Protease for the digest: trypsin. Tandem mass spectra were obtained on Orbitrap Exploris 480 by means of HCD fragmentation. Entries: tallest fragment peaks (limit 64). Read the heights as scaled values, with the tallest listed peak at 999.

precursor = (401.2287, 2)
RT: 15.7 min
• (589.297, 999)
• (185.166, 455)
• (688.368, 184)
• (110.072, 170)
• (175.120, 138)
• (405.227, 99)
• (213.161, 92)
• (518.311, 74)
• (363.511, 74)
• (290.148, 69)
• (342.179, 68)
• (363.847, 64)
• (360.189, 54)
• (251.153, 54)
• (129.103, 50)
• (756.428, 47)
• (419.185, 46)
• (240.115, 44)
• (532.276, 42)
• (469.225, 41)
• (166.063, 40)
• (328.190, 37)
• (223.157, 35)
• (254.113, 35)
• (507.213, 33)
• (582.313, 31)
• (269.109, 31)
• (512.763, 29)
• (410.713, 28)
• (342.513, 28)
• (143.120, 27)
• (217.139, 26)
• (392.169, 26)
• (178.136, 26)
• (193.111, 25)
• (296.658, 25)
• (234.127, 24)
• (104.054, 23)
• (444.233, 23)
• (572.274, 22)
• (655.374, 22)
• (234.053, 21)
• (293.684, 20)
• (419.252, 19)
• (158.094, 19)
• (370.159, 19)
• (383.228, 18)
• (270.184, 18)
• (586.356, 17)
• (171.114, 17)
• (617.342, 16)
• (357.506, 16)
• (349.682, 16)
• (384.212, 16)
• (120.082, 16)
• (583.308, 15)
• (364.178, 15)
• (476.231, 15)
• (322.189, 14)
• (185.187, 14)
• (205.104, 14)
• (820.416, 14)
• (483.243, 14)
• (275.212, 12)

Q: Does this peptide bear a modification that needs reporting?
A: Modifications to report: none.

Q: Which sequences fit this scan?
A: LVGLEDR (prob. 0.99)

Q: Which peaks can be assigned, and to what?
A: 143.120 internal GL-28, 158.094 y1-17, 171.114 internal GL, 175.120 y1, 185.166 a2, 213.161 b2, 270.184 b3, 290.148 y2, 532.276 y4, 572.274 y5-17, 589.297 y5, 688.368 y6
Probably co-isolated: LHMTHIM[+15.9949]FR [z=3] - 251.153 b2, 322.189 y2, 469.225 y3, 483.243 b4, 582.313 y4, 820.416 y6